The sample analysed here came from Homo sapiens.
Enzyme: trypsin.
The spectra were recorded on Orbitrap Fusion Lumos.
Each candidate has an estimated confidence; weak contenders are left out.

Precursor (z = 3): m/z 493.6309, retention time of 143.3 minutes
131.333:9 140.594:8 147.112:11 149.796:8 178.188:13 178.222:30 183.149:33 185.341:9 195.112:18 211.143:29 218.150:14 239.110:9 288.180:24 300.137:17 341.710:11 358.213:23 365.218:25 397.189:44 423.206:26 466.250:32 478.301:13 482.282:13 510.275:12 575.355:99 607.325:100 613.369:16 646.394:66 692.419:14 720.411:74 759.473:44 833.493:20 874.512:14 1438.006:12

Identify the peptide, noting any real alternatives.
IPPPMAIIAPLFAK
Certainty: 99%

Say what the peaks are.
- 147.11: y1
- 183.15: a2
- 195.11: internal PP
- 211.14: b2
- 218.15: y2
- 288.18: y5²⁺
- 300.14: internal PMA
- 358.21: internal PLF
- 365.22: y3
- 397.19: internal PPMA
- 423.21: internal PPPM
- 478.30: y4
- 510.28: internal PPMAI
- 575.36: y5
- 607.33: b6
- 646.39: y6
- 692.42: a7
- 720.41: b7
- 759.47: y7
- 833.49: b8

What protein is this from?
Visual pigment-like receptor peropsin (RRH, O14718), residues 271 to 284.